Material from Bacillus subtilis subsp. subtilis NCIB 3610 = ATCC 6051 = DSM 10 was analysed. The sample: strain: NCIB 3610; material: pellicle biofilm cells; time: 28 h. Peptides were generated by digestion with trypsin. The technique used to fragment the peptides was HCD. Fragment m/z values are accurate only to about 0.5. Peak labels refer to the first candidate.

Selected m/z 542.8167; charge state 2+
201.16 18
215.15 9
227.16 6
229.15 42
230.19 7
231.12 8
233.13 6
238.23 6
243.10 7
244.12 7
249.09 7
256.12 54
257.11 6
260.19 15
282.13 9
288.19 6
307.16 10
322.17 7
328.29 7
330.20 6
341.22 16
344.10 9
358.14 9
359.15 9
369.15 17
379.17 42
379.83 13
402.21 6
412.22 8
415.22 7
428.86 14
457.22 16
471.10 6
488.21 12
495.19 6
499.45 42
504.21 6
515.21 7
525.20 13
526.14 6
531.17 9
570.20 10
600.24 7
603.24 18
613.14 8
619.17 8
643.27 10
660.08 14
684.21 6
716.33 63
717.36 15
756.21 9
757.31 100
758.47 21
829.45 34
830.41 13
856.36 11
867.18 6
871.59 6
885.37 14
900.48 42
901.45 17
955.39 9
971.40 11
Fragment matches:
| m/z | ion |
|---|---|
| 716.33 | y(6) |
| 256.12 | b(3) |
| 499.45 | y(9)(2+) |
| 900.48 | y(8) |
| 829.45 | y(7) |
| 603.24 | y(5) |
| 901.45 | y(8) M+1 |
| 369.15 | b(4) |
| 341.22 | y(3)-18 or a(4) |
| 717.36 | y(6) M+1 |
| 260.19 | y(2) |
| 830.41 | y(7) M+1 |
| 488.21 | y(4) |
| 243.10 | y(2)-17 |
| 415.22 | y(7)(2+) |
Possible identities:
  SPAILDEVIK 0.99
Modifications: none
Elemental formula: C49H85N11O16
Calculated mass: 1083.6176 Da
Precursor mass error: +1.2 ppm
Explained intensity: 38%
Cleavages seen: 7 of 9
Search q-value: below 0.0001